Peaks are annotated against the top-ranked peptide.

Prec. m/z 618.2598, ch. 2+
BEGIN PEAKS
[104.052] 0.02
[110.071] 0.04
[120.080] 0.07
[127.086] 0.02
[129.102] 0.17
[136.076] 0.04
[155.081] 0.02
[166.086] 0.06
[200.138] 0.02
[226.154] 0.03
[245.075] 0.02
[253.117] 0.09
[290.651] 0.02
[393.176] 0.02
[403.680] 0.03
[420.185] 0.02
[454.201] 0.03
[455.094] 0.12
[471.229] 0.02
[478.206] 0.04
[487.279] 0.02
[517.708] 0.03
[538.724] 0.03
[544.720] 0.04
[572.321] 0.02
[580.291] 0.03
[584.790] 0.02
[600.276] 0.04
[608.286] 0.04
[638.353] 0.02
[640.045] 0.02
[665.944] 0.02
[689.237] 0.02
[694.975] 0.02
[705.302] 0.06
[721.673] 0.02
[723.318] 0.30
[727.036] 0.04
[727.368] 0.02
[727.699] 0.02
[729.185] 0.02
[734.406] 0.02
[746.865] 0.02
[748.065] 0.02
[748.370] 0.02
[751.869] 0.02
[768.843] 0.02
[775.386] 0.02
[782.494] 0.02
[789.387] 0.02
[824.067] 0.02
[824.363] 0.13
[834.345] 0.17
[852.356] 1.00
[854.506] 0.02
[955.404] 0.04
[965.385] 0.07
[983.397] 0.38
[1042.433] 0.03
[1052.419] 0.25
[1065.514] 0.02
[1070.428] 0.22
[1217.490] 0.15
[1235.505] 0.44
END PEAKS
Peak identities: 166.086 [y1 +F]; 253.117 [y2 +S]; 471.229 [b4]; 608.286 [b5 +H]; 723.318 [b6 +D]; 852.356 [b7 +E]; 983.397 [b8 +M]; 1070.428 [b9 +S]; 454.201 [b4-NH3]; 705.302 [b6-H2O]; 834.345 [b7-H2O]; 965.385 [b8-H2O]; 1052.419 [b9-H2O]; 580.291 [a5]; 824.363 [a7]; 955.404 [a8]; 1042.433 [a9]; 1235.505 [precursor]; 245.075 [internal DE]; 104.052 [immonium M]; 110.071 [immonium H]; 120.080 [immonium F]
Ranking:
1. EARNHDEMSF - 99%
Theoretical neutral mass: 1234.5037 Da
Matched intensity: 73%
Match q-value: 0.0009
Measured neutral mass: 1234.505 Da
Residues the ladder does not order: E1-N4

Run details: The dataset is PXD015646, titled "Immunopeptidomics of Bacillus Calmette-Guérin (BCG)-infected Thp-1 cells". Sample details: organism: Homo sapiens infected with Mycobacterium bovis BCG; strain: THP-1; material: macrophage-like cells (PMA-differentiated); treatment: infection with BCG-GFP; extract: HLA class I-bound peptides (W6/32 immunoprecipitation); fraction: pooled even HPLC fractions. No protease digestion was performed before the peptides were measured. The mass spectrometer was Orbitrap Fusion Lumos.